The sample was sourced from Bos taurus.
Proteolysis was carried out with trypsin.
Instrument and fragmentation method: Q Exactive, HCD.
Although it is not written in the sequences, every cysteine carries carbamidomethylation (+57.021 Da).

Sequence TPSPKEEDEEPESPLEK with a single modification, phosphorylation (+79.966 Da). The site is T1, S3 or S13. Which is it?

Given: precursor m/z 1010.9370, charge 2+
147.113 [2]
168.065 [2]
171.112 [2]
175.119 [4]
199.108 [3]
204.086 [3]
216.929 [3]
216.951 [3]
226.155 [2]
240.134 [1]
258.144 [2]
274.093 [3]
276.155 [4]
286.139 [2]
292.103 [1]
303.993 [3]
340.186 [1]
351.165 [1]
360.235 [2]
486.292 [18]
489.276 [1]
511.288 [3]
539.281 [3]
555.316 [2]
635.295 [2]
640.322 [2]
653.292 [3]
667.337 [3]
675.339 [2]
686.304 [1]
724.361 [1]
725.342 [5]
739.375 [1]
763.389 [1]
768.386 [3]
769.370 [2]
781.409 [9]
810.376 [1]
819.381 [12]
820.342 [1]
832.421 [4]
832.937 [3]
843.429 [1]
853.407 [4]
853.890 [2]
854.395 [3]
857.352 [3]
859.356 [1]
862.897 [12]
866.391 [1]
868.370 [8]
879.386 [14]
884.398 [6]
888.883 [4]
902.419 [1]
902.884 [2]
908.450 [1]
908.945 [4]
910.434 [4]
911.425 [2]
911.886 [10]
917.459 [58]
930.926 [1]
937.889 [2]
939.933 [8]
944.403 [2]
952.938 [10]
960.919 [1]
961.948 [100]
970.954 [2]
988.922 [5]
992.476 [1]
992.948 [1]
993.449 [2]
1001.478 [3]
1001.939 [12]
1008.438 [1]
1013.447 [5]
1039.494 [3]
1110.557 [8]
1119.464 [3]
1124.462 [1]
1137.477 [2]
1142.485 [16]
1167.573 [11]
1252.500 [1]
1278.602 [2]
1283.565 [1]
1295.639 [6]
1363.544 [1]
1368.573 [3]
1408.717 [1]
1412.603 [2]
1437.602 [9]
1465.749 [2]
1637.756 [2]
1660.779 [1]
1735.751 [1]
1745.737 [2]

The site turns out to be S13: TPSPKEEDEEPES[Phospho]PLEK. Checked against y_14++ at 868.370, y_7 at 879.386 and b_10 at 1142.485: S13 fits, no fit for S3. Localization to S13 is in line with y_7 at 879.386, y_15++ at 911.886 and b_10 at 1142.485; localization to T1 is not.

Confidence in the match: 0.99
Matched peaks: y_1 147.113, y_2 276.155, y_4 486.292, y_5 653.292, y_7 879.386, y_8 1008.438, y_9 1137.477, y_10 1252.500, y_14 1735.751, y_14++ 868.370, y_15++ 911.886, b_2 199.108, b_3 286.139, b_5 511.288, b_6 640.322, b_7 769.370, b_8 884.398, b_9 1013.447, b_10 1142.485, b_12 1368.573, b_15 1745.737, b_16++ 937.889, y_5-H3PO4 555.316, y_7-H3PO4 781.409, y_9-H3PO4 1039.494, y_9-H2O 1119.464, y_11-H3PO4 1283.565, y_11-H2O 1363.544, y_12-H3PO4 1412.603, y_14-H3PO4 1637.756, y_14-H3PO4++ 819.381, y_14-H2O++ 859.356, y_15-H3PO4++ 862.897, y_15-H2O++ 902.884, y_16-H3PO4++ 911.425, b_8-H2O 866.391, b_10-H2O 1124.462, b_13-H3PO4 1437.602, b_16-H3PO4++ 888.883, a_2 171.112, a_3 258.144, precursor-H3PO4++ 961.948, precursor-H2O++ 1001.939, int. PK 226.155, int. PLE 340.186, int. PSPKE 539.281